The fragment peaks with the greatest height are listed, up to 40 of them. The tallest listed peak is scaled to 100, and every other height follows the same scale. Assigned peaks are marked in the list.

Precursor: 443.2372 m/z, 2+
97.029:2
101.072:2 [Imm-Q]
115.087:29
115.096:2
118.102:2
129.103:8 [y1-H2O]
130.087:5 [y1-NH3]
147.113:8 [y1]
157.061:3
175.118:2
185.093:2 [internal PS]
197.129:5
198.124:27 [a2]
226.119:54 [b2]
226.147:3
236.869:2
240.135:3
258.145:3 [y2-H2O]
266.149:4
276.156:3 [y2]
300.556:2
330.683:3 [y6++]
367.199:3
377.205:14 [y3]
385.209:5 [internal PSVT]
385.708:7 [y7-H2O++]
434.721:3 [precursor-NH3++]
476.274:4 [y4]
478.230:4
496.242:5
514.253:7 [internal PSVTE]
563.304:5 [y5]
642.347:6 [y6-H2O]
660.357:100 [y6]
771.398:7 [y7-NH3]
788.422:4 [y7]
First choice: PQPSVTEK (confidence 99%)
Modified residues: none
Theoretical neutral mass: 884.4603 Da
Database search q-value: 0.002
From protein: Small ribosomal subunit protein eS6 (BV898_01885, A0A1W0X9Z0)
Protein positions: 246-253
Protein's organism: Hypsibius exemplaris
Neutral mass: 884.460 Da
Peptide ends: one end was not made by the enzyme
Order taken from the database: none

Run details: The study covers Ramazzottius varieornatus and Hypsibius exemplaris. Sample details: material: storage cells; treatment: starved 48 h. Protease for the digest: trypsin. Spectra were recorded on Orbitrap Exploris 480 using HCD fragmentation.